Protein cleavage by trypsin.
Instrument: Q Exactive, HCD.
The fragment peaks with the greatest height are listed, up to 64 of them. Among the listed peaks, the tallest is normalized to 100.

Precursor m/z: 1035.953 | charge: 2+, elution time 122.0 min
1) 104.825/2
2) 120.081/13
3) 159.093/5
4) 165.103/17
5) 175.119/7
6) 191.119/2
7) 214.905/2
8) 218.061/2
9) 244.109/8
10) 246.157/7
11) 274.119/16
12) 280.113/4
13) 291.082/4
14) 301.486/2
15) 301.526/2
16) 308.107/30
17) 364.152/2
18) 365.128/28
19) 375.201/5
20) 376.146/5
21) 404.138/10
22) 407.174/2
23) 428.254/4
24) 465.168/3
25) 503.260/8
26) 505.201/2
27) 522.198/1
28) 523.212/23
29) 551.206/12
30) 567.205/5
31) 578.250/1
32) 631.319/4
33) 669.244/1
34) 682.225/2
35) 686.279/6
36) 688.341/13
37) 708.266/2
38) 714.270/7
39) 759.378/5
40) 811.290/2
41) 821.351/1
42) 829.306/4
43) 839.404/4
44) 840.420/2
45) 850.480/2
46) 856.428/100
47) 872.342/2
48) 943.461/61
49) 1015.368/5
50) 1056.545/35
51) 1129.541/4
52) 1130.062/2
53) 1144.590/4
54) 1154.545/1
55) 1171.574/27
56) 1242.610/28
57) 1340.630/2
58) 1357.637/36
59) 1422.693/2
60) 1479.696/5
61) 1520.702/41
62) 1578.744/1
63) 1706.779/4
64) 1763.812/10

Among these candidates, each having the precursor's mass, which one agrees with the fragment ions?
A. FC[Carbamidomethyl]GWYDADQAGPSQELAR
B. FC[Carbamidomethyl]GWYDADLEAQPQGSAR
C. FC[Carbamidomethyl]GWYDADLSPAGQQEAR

Answer: C, FC[Carbamidomethyl]GWYDADLSPAGQQEAR. Matched b and y fragment ions: 15 for A, 16 for B and 22 for C.

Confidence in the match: almost certain, 99%
Interpreted peaks: 175.119 (y1); 246.157 (y2); 375.201 (y3); 503.260 (y4); 631.319 (y5); 688.341 (y6); 759.378 (y7); 856.428 (y8); 943.461 (y9); 1056.545 (y10); 1171.574 (y11); 1242.610 (y12); 1357.637 (y13); 1520.702 (y14); 1706.779 (y15); 1763.812 (y16); 308.107 (b2); 365.128 (b3); 551.206 (b4); 714.270 (b5); 829.306 (b6); 1015.368 (b8); 839.404 (y8-NH3); 1154.545 (y11-NH3); 811.290 (b6-H2O); 280.113 (a2); 523.212 (a4); 686.279 (a5); 218.061 (int C[Carbamidomethyl]G); 244.109 (int GW); 404.138 (int C[Carbamidomethyl]GW); 407.174 (int GWY); 522.198 (int GWYD); 567.205 (int C[Carbamidomethyl]GWY); 120.081 (imm(F)); 159.093 (imm(W))